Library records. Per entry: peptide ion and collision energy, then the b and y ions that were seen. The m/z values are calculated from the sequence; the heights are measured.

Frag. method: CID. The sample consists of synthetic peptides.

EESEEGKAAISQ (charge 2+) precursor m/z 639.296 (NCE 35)
234.108 = 0.630 = y2,
259.092 = 0.070 = b2,
346.124 = 0.060 = b3,
347.193 = 0.170 = y3,
418.230 = 0.050 = y4,
475.167 = 0.050 = b4,
489.267 = 0.110 = y5,
510.254 = 0.070 = y10^2+,
522.746 = 0.020 = b10^2+,
566.262 = 0.080 = b11^2+,
574.775 = 0.020 = y11^2+,
604.210 = 0.130 = b5,
617.362 = 0.090 = y6,
661.231 = 0.010 = b6,
674.383 = 0.470 = y7,
789.326 = 0.080 = b7,
803.426 = 0.270 = y8,
860.363 = 0.070 = b8,
931.400 = 0.260 = b9,
932.468 = 0.170 = y9,
1019.500 = 0.220 = y10,
1044.484 = 1.000 = b10,
1131.516 = 0.250 = b11

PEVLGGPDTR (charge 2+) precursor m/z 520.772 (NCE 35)
175.119 = 0.020 = y1,
227.103 = 0.420 = b2,
276.167 = 0.670 = y2,
326.171 = 0.460 = b3,
391.194 = 0.020 = y3,
407.725 = 0.210 = y8^2+,
439.255 = 0.380 = b4,
472.246 = 0.020 = y9^2+,
488.246 = 0.100 = y4,
496.277 = 0.110 = b5,
545.268 = 0.260 = y5,
553.298 = 0.050 = b6,
602.289 = 1.000 = y6,
650.351 = 0.010 = b7,
715.373 = 0.570 = y7,
765.378 = 0.700 = b8,
814.442 = 0.600 = y8,
866.425 = 0.010 = b9,
943.484 = 0.060 = y9

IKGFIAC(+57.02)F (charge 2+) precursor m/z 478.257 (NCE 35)
166.086 = 0.390 = y1,
242.186 = 0.260 = b2,
280.184 = 0.010 = b5^2+,
299.208 = 0.020 = b3,
326.117 = 0.770 = y2,
395.718 = 0.220 = b7^2+,
397.154 = 0.770 = y3,
446.276 = 0.330 = b4,
510.238 = 0.280 = y4,
559.360 = 1.000 = b5,
630.397 = 0.690 = b6,
657.307 = 0.030 = y5,
714.328 = 0.540 = y6,
790.428 = 0.970 = b7,
842.423 = 0.110 = y7

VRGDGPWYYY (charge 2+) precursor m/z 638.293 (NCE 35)
182.081 = 0.020 = y1,
256.177 = 0.010 = b2,
345.145 = 0.390 = y2,
428.225 = 0.040 = b4,
466.225 = 0.180 = b8^2+,
485.247 = 0.020 = b5,
508.208 = 0.090 = y3,
547.756 = 1.000 = b9^2+,
582.299 = 0.020 = b6,
588.759 = 0.010 = y9^2+,
768.379 = 0.240 = b7,
791.340 = 0.020 = y5,
848.361 = 0.020 = y6,
931.442 = 0.740 = b8,
1020.410 = 0.020 = y8,
1094.505 = 0.250 = b9

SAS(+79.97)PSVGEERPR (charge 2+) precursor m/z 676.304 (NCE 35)
272.172 = 0.030 = y2,
421.728 = 0.010 = y7^2+,
428.273 = 0.050 = y3,
465.244 = 0.030 = y8^2+,
513.770 = 1.000 = y9^2+,
540.721 = 0.020 = b10^2+,
557.315 = 0.070 = y4,
597.269 = 0.120 = y10^2+,
609.228 = 0.020 = b6,
632.788 = 0.010 = y11^2+,
743.379 = 0.090 = y6,
842.448 = 0.020 = y7,
1080.436 = 0.020 = b10

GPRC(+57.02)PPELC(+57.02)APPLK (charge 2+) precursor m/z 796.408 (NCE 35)
260.197 = 0.020 = y2,
311.183 = 0.060 = b3,
357.250 = 0.110 = y3,
454.302 = 0.730 = y4,
471.213 = 0.090 = b4,
525.340 = 0.100 = y5,
534.242 = 0.060 = b9^2+,
561.305 = 0.030 = y10^2+,
568.266 = 0.030 = b5,
569.760 = 0.050 = b10^2+,
618.287 = 0.110 = b11^2+,
665.319 = 0.120 = b6,
666.813 = 0.090 = b12^2+,
685.370 = 0.080 = y6,
719.371 = 0.100 = y12^2+,
723.355 = 0.190 = b13^2+,
767.897 = 0.040 = y13^2+,
907.445 = 0.090 = b8,
927.497 = 0.040 = y8,
1024.550 = 0.040 = y9,
1067.476 = 0.100 = b9,
1121.602 = 0.250 = y10,
1138.513 = 1.000 = b10,
1235.566 = 0.060 = b11,
1281.633 = 0.080 = y11,
1332.619 = 0.040 = b12,
1445.703 = 0.050 = b13

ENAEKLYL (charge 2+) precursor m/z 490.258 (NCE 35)
244.093 = 0.100 = b2,
268.676 = 0.050 = y4^2+,
295.165 = 1.000 = y2,
315.130 = 0.050 = b3,
368.716 = 0.125 = y6^2+,
408.249 = 0.200 = y3,
424.711 = 0.425 = b7^2+,
425.737 = 0.350 = y7^2+,
444.173 = 0.050 = b4,
536.344 = 0.600 = y4,
572.267 = 0.050 = b5,
665.387 = 0.300 = y5,
685.352 = 0.150 = b6,
736.424 = 0.350 = y6,
848.415 = 0.425 = b7,
850.467 = 0.050 = y7

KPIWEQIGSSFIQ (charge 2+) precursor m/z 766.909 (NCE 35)
260.160 = 0.170 = y2,
339.239 = 0.050 = b3,
407.229 = 0.070 = y3,
494.261 = 0.070 = y4,
525.318 = 0.140 = b4,
563.798 = 0.020 = b10^2+,
581.293 = 0.130 = y5,
637.332 = 0.610 = b11^2+,
638.314 = 0.350 = y6,
654.361 = 0.200 = b5,
693.874 = 1.000 = b12^2+,
751.398 = 0.120 = y7,
782.420 = 0.160 = b6,
879.457 = 0.090 = y8,
895.504 = 0.630 = b7,
952.525 = 0.120 = b8,
1008.500 = 0.110 = y9,
1039.557 = 0.220 = b9,
1126.589 = 0.210 = b10,
1194.579 = 0.100 = y10,
1273.658 = 0.710 = b11,
1307.663 = 0.040 = y11,
1386.742 = 1.000 = b12

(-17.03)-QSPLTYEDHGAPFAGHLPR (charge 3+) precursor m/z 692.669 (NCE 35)
261.661 = 0.030 = y4^2+,
272.172 = 0.060 = y2,
290.172 = 0.030 = y5^2+,
296.124 = 0.130 = b3,
325.690 = 0.040 = y6^2+,
385.256 = 0.060 = y3,
399.224 = 0.030 = y7^2+,
409.208 = 0.070 = b4,
447.751 = 0.480 = y8^2+,
483.269 = 0.070 = y9^2+,
510.256 = 0.190 = b5,
511.780 = 0.110 = y10^2+,
522.315 = 0.090 = y4,
527.727 = 0.020 = b9^2+,
579.336 = 0.260 = y5,
580.310 = 0.320 = y11^2+,
591.757 = 0.030 = b11^2+,
637.823 = 0.170 = y12^2+,
640.283 = 0.040 = b12^2+,
650.373 = 0.230 = y6,
673.319 = 0.180 = b6,
702.344 = 0.090 = y13^2+,
713.817 = 0.020 = b13^2+,
749.336 = 0.020 = b14^2+,
783.876 = 1.000 = y14^2+,
797.442 = 0.080 = y7,
802.362 = 0.020 = b7,
834.400 = 0.720 = y15^2+,
846.376 = 0.080 = b16^2+,
890.942 = 0.160 = y16^2+,
894.494 = 0.340 = y8,
902.918 = 0.070 = b17^2+,
917.389 = 0.060 = b8,
939.468 = 0.040 = y17^2+,
951.444 = 0.020 = b18^2+,
965.532 = 0.060 = y9,
1022.553 = 0.030 = y10,
1054.448 = 0.030 = b9,
1111.469 = 0.040 = b10,
1182.506 = 0.240 = b11,
1426.627 = 0.010 = b13

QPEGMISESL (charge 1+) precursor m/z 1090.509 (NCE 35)
543.223 = 0.120 = b5,
548.293 = 0.160 = y5,
656.307 = 0.400 = b6,
736.355 = 0.160 = y7,
743.339 = 0.120 = b7,
865.397 = 0.160 = y8,
872.382 = 0.640 = b8,
959.414 = 1.000 = b9,
962.450 = 0.120 = y9